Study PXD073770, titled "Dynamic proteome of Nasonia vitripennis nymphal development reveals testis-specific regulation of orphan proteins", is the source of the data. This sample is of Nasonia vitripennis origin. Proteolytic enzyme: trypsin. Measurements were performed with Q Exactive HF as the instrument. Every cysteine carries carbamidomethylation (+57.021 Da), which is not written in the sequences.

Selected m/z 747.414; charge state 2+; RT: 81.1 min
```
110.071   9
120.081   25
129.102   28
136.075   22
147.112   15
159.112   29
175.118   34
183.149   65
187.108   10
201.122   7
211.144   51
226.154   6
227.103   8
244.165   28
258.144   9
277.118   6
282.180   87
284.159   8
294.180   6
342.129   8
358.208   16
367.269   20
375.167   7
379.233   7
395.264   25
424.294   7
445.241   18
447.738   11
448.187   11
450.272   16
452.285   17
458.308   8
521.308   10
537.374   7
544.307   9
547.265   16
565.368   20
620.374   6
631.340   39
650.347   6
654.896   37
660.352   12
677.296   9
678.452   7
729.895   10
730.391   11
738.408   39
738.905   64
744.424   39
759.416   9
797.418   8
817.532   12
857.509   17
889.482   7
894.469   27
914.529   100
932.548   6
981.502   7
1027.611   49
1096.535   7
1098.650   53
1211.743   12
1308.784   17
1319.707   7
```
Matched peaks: y8-H2O 914.529, precursor-NH3^2 738.905, precursor-H2O^2 738.408, y1 175.118, F immonium 120.081, Y immonium 136.075, b9^2 547.265, b11^2 660.352, y7 817.532, b5 677.296, y4 458.308, b11 1319.707, y8 932.548
Assignment: QNYRDFLVGLLR
How sure: 90%
PTMs: none
Chemical formula: C68H108N20O18
Share of listed intensity explained: 27%
Species: Nasonia vitripennis
Precursor neutral mass: 1492.813 Da
Order taken from the database: Q1-R4, F6-V8
Probable co-eluting peptide: SVPLALGLISVSNPK (2+, m/z 747.95): y1 147.112, b2 187.108, y2 244.165, b3 284.159, y3 358.208, y4 445.241, y5 544.307, y6 631.340, y7 744.424, y8 857.509, y10 1027.611, y11 1098.650, y13 1308.784